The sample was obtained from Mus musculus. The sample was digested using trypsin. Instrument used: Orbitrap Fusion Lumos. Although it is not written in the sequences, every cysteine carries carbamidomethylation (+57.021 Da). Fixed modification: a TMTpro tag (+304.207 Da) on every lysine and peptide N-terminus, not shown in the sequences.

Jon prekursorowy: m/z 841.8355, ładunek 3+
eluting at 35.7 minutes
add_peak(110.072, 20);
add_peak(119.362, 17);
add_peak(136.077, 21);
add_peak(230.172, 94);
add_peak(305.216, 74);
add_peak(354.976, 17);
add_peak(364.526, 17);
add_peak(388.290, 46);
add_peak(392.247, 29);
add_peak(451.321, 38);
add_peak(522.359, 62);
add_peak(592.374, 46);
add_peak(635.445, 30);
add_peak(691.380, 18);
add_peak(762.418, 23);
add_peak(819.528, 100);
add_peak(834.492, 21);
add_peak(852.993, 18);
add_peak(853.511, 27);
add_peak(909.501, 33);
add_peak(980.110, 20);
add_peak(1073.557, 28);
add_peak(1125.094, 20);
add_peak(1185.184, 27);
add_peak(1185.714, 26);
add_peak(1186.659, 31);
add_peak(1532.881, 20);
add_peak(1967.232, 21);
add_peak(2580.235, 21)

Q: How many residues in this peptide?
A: 15 residues long.

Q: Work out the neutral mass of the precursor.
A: It is 2522.485 Da, since (m/z − 1.00728) × 3 gives that value.

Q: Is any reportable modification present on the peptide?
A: No.

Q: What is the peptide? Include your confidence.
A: STVSETYLSKPSIAK (confidence 0.99)

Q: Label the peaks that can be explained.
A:
y5: 819.53
whole tag: 305.22
y2: 522.36
b3: 592.37
y1: 451.32
b6: 909.50
y3: 635.45
b1: 392.25
Imm-Y: 136.08
b10^2+: 852.99